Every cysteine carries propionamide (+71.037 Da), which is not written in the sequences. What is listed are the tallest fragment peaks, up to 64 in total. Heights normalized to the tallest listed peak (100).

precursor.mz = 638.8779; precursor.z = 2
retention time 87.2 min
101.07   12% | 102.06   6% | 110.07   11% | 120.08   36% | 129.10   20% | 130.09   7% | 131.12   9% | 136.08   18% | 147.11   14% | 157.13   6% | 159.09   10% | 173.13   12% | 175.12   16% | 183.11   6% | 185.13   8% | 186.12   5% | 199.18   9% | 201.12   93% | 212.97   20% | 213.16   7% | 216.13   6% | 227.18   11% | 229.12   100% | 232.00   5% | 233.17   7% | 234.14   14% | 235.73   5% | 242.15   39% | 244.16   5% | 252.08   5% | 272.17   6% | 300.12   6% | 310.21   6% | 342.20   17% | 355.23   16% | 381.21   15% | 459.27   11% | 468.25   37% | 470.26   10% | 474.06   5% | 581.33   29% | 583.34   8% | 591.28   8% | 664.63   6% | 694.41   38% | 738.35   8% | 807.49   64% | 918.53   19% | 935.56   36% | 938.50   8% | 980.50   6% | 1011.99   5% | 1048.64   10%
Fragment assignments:
101.07,Imm-Q
120.08,Imm-F
129.10,y1-H2O
130.09,y1-NH3
147.11,y1
199.18,LL-CO internal
201.12,a2
216.13,y2-H2O
227.18,LL internal
229.12,b2
234.14,y2
242.15,LQ internal
342.20,b3
355.23,LLQ internal
381.21,y3
459.27,y8-H2O²⁺
468.25,y4
470.26,b4
581.33,y5
583.34,b5
694.41,y6
807.49,y7
918.53,y8-NH3
935.56,y8
1048.64,y9
Peptide: DLLQIILSFSK
ID confidence: very strong, 99%
PTMs: none | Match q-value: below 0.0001 | Protein's organism: Bos taurus

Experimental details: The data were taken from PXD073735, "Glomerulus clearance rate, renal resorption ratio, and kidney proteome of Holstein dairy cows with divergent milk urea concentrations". The sample derives from Bos taurus. The sample: strain: German Holstein; material: kidney cortex and medulla; medium: total mixed ration, 15% crude protein. The digest was prepared with trypsin. Instrument of acquisition: Q Exactive HF.